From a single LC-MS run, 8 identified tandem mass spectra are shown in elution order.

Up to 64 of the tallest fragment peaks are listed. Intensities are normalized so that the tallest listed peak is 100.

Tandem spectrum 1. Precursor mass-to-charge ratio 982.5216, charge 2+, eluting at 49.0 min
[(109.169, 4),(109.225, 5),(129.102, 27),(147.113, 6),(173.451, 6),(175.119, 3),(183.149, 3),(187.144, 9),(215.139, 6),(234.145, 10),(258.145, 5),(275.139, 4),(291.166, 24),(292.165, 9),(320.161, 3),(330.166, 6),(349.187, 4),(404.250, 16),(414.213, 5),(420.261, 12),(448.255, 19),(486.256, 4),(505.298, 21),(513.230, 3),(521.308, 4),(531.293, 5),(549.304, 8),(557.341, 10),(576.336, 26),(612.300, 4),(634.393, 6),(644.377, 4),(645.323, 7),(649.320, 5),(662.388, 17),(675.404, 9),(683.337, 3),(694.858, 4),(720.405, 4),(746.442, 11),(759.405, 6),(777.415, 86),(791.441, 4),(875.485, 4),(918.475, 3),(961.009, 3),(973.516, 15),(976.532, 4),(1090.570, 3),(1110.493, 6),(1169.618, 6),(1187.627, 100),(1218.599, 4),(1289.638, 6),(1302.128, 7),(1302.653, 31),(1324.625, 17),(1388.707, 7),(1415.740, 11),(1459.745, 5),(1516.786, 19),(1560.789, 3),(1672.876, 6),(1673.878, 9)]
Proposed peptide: KYGVTLDPNTEAVATLGSK
P(correct): 0.99
Next best: none
Chemical formula: C86H142N22O30 | Error: +1.2 ppm | Share of listed intensity explained: 87%
Marked peaks:
147.113,y1
234.145,y2
291.166,y3
404.250,y4
505.298,y5
576.336,y6
675.404,y7
746.442,y8
875.485,y9
976.532,y10
1090.570,y11
1187.627,y12
1302.653,y13
1415.740,y14
1516.786,y15
1672.876,y17
918.475,y18++
292.165,b2
349.187,b3
448.255,b4
549.304,b5
662.388,b6
777.415,b7
1218.599,b11
1289.638,b12
645.323,b12++
1388.707,b13
694.858,b13++
1459.745,b14
1560.789,b15
1673.878,b16
129.102,y1-H2O
1169.618,y12-H2O
275.139,b2-NH3
531.293,b5-H2O
644.377,b6-H2O
759.405,b7-H2O
420.261,a4
521.308,a5
634.393,a6
973.516,precursor-H2O++
187.144,int. TL-CO
215.139,int. TL
258.145,int. GVT
320.161,int. YGV
330.166,int. TLD
513.230,int. PNTEA
612.300,int. PNTEAV

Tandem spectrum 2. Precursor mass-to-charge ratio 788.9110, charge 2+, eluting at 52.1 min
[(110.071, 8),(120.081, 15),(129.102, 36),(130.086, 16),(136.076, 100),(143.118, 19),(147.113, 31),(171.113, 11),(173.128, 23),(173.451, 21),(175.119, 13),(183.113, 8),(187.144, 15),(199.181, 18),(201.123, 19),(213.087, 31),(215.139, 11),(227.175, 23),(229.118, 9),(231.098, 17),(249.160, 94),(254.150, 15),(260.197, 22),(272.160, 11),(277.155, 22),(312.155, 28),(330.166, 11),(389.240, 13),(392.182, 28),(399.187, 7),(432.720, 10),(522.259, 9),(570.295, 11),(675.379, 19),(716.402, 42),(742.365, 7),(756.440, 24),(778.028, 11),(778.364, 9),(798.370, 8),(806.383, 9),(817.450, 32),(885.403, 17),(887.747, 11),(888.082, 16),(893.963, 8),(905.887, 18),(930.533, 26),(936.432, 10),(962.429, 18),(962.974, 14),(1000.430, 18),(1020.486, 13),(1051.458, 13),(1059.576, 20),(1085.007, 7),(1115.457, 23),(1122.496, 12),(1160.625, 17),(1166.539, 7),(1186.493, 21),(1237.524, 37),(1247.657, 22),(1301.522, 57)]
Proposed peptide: ETVSTEITPMVIEK
P(correct): 0.98
Next best: none
Chemical formula: C68H117N15O25S | Error: +0.6 ppm | Share of listed intensity explained: 28%
Marked peaks:
147.113,y1
389.240,y3
716.402,y6
817.450,y7
930.533,y8
1059.576,y9
1160.625,y10
1247.657,y11
231.098,b2
330.166,b3
129.102,y1-H2O
130.086,y1-NH3
213.087,b2-H2O
312.155,b3-H2O
399.187,b4-H2O
742.365,b7-H2O
570.295,int. PMVIE
Likely interfering peptide: YLDADDSFEM(ox)DIK (2+), giving y2 260.197, b2 277.155, b3 392.182, y4 522.259, y6 798.370, y7 885.403, y8 1000.430, y9 1115.457, y10 1186.493, y11 1301.522

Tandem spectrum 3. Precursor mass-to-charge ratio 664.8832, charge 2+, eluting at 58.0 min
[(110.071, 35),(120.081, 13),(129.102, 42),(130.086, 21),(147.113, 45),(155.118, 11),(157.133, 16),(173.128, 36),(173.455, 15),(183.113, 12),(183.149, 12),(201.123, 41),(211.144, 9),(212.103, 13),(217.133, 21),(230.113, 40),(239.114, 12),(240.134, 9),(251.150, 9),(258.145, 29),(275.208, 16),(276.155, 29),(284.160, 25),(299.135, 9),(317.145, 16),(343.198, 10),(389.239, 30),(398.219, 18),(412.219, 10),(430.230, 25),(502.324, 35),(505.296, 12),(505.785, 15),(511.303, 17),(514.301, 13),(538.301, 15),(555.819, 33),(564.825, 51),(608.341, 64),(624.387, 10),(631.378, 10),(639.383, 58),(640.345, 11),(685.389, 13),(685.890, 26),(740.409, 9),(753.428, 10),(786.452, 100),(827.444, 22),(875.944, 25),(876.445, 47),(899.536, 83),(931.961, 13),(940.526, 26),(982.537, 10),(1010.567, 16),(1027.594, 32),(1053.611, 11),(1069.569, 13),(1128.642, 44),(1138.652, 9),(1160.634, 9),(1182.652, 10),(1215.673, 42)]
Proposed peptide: ISTQLFHLLEK
P(correct): 0.99
Next best: none
Chemical formula: C62H101N15O17 | Error: +1.4 ppm | Share of listed intensity explained: 77%
Marked peaks:
147.113,y1
276.155,y2
389.239,y3
502.324,y4
639.383,y5
786.452,y6
899.536,y7
1027.594,y8
514.301,y8++
1128.642,y9
564.825,y9++
1215.673,y10
608.341,y10++
201.123,b2
430.230,b4
827.444,b7
940.526,b8
1053.611,b9
1182.652,b10
129.102,y1-H2O
130.086,y1-NH3
258.145,y2-H2O
1010.567,y8-NH3
505.296,y8-H2O++
505.785,y8-NH3++
555.819,y9-H2O++
183.113,b2-H2O
284.160,b3-H2O
412.219,b4-H2O
173.128,a2
212.103,int. TQ-H2O
230.113,int. TQ
251.150,int. HL
299.135,int. STQ-H2O
317.145,int. STQ
343.198,int. TQL
398.219,int. LFH
511.303,int. LFHL
110.071,Imm-H
120.081,Imm-F

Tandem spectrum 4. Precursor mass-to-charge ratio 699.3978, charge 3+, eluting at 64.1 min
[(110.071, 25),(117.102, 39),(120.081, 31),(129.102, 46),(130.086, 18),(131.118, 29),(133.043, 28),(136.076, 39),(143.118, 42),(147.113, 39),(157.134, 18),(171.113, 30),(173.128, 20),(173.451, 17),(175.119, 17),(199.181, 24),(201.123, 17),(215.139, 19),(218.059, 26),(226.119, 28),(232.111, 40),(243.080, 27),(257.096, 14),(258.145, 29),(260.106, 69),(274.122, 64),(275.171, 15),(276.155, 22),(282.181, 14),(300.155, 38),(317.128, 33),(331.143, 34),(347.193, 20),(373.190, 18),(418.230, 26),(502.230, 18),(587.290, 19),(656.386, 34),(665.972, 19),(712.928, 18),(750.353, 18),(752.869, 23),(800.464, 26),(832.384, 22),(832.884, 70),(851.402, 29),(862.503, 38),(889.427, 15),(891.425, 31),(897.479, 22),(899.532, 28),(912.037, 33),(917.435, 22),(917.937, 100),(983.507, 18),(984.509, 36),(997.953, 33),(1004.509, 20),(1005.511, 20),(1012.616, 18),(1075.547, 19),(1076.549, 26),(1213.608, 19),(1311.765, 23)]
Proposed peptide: LC(cam)VALDLPSKAENIALIQK
P(correct): 0.90
Next best: none
Chemical formula: C93H162N24O28S | Error: +0.2 ppm | Share of listed intensity explained: 22%
Marked peaks:
147.113,y1
275.171,y2
1311.765,y12
656.386,y12++
712.928,y13++
862.503,y16++
912.037,y17++
274.122,b2
373.190,b3
129.102,y1-H2O
130.086,y1-NH3
258.145,y2-NH3
133.043,Imm-C(cam)
Likely interfering peptide: VC(cam)GIC(cam)GYAHAIAC(cam)IEAAEK (3+), giving b2 260.106, y2 276.155, b3 317.128, y3 347.193, y4 418.230, y8 891.425, y9 1004.509, y10 1075.547

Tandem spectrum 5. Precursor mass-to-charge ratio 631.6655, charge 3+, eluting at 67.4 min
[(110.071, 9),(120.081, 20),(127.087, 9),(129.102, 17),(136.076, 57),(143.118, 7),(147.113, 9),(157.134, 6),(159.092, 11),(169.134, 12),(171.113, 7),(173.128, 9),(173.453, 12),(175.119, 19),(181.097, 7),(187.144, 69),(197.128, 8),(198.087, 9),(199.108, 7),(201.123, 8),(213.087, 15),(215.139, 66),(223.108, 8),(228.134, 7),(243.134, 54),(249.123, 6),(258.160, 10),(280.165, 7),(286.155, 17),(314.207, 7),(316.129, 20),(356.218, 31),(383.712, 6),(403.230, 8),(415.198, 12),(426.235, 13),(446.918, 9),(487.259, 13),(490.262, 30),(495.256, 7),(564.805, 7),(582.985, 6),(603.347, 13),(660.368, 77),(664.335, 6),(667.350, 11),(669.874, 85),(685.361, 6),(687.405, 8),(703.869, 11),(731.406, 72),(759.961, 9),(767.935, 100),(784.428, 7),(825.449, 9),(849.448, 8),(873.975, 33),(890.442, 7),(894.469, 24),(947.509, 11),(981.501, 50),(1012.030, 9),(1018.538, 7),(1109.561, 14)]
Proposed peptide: IEIMPTVQSYAGLSVER
P(correct): 0.99
Next best: none
Chemical formula: C83H137N21O27S | Error: +1.8 ppm | Share of listed intensity explained: 52%
Marked peaks:
175.119,y1
403.230,y3
490.262,y4
603.347,y5
660.368,y6
731.406,y7
894.469,y8
981.501,y9
1109.561,y10
703.869,y13++
243.134,b2
356.218,b3
487.259,b4
685.361,b6
784.428,b7
286.155,y2-H2O
667.350,b6-H2O
215.139,a2
143.118,int. GL-CO
171.113,int. GL
173.128,int. TV-CO
181.097,int. PT-H2O
199.108,int. PT
201.123,int. TV
228.134,int. VQ
426.235,int. PTVQ
136.076,Imm-Y

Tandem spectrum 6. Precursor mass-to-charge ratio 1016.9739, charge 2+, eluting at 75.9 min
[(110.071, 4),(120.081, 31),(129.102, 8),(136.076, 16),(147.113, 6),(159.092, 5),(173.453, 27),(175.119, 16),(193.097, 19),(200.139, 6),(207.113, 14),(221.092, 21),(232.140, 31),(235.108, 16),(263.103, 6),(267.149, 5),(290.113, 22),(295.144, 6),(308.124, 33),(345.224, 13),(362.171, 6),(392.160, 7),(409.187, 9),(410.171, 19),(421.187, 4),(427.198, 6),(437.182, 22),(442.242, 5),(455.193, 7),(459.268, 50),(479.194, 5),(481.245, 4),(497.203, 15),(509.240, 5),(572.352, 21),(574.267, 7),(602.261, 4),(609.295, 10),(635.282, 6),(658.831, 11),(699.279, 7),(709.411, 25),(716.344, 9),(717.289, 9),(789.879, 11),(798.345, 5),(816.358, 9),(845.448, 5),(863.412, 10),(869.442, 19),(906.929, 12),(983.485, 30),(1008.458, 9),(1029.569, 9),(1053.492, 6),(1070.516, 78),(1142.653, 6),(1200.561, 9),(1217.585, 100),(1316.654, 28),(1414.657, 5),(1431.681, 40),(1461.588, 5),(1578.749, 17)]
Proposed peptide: GYSFFDVFSNC(cam)HINLGR
P(correct): 0.99
Next best: none
Chemical formula: C92H129N25O26S | Error: +3.5 ppm | Share of listed intensity explained: 89%
Marked peaks:
175.119,y1
232.140,y2
345.224,y3
459.268,y4
572.352,y5
709.411,y6
869.442,y7
983.485,y8
1070.516,y9
1217.585,y10
609.295,y10++
1316.654,y11
658.831,y11++
1431.681,y12
716.344,y12++
1578.749,y13
789.879,y13++
863.412,y14++
906.929,y15++
221.092,b2
308.124,b3
455.193,b4
602.261,b5
717.289,b6
816.358,b7
1461.588,b12
442.242,y4-NH3
1053.492,y9-NH3
1200.561,y10-NH3
1414.657,y12-NH3
290.113,b3-H2O
437.182,b4-H2O
699.279,b6-H2O
798.345,b7-H2O
193.097,a2
427.198,a4
574.267,a5
1008.458,precursor-NH3++
207.113,int. SF-CO
235.108,int. SF
263.103,int. FD
267.149,int. FF-CO
295.144,int. FF
362.171,int. FDV
410.171,int. FFD
497.203,int. SFFD
509.240,int. FFDV
110.071,Imm-H
120.081,Imm-F
136.076,Imm-Y

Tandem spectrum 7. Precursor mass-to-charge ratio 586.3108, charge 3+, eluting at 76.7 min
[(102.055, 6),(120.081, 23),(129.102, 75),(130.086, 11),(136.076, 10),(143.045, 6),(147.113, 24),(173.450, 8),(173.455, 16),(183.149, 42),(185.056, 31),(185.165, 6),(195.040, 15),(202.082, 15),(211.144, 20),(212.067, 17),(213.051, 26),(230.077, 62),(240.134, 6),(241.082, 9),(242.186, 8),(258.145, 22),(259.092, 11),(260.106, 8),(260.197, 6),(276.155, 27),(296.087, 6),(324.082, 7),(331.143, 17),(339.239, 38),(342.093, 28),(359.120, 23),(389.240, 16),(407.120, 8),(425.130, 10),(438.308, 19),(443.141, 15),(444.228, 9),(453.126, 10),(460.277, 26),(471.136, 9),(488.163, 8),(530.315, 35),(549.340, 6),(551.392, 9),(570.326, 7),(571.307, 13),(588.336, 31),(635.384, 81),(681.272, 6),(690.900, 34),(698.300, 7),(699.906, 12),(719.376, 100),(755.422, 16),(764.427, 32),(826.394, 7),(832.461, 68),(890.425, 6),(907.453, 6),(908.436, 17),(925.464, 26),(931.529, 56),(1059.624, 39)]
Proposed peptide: DNEEPIKVIMQAIEK
P(correct): 0.99
Next best: none
Chemical formula: C76H129N19O26S | Error: +1.6 ppm | Share of listed intensity explained: 86%
Marked peaks:
147.113,y1
276.155,y2
389.240,y3
460.277,y4
588.336,y5
719.376,y6
832.461,y7
931.529,y8
1059.624,y9
530.315,y9++
635.384,y11++
699.906,y12++
764.427,y13++
230.077,b2
359.120,b3
488.163,b4
698.300,b6
826.394,b7
925.464,b8
129.102,y1-H2O
130.086,y1-NH3
258.145,y2-H2O
570.326,y5-H2O
571.307,y5-NH3
690.900,y12-H2O++
755.422,y13-H2O++
212.067,b2-H2O
213.051,b2-NH3
342.093,b3-NH3
471.136,b4-NH3
681.272,b6-NH3
907.453,b8-H2O
908.436,b8-NH3
202.082,a2
183.149,int. PI-CO
211.144,int. PI
241.082,int. EE-H2O
242.186,int. IK
259.092,int. EE
260.106,int. MQ
331.143,int. MQA
339.239,int. PIK
438.308,int. PIKV
444.228,int. IMQA
551.392,int. PIKVI
102.055,Imm-E

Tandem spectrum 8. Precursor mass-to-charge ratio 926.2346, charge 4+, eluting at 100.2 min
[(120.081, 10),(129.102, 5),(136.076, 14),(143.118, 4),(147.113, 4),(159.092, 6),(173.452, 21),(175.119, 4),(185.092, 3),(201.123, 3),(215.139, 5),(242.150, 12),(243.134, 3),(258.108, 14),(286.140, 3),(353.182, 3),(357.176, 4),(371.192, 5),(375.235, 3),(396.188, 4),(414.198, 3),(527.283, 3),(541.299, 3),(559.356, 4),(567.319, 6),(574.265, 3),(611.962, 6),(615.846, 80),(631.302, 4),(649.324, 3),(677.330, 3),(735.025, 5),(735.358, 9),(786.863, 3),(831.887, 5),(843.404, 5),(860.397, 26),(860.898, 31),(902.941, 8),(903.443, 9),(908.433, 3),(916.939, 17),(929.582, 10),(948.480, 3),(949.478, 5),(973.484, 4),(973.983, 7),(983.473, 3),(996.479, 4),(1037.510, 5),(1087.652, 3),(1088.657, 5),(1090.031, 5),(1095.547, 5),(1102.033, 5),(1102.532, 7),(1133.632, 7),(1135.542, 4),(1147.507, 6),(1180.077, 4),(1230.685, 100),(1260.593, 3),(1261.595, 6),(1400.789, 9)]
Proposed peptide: FPSADEIHVVSSTYEGLLQEVGIPPNSYIAIVTR
P(correct): 0.90
Next best: none
Chemical formula: C168H261N41O53 | Error: +2.8 ppm | Share of listed intensity explained: 72%
Marked peaks:
175.119,y1
375.235,y3
559.356,y5
1133.632,y10
567.319,y10++
1230.685,y11
615.846,y11++
1400.789,y13
996.479,b9
1095.547,b10
831.887,b15++
860.397,b16++
916.939,b17++
973.484,b18++
1037.510,b19++
1102.033,b20++
1180.077,b22++
185.092,int. PS
201.123,int. VT
215.139,int. EI-CO
242.150,int. LQ
243.134,int. EI
258.108,int. QE
286.140,int. EVG
353.182,int. LQE-H2O
357.176,int. QEV
371.192,int. LQE
396.188,int. PPNS
414.198,int. QEVG
120.081,Imm-F
136.076,Imm-Y
860.898,b16++ iso1
973.983,b18++ iso1
1102.532,b20++ iso1

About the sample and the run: Species listed for the study: Sulfurospirillum multivorans and Sulfurospirillum cavolei NBRC 109482. Sample details: material: cells; extract: crude extract, short SDS gel cleanup. Cleavage enzyme: trypsin. MS instrument: Orbitrap Fusion | fragmentation: HCD.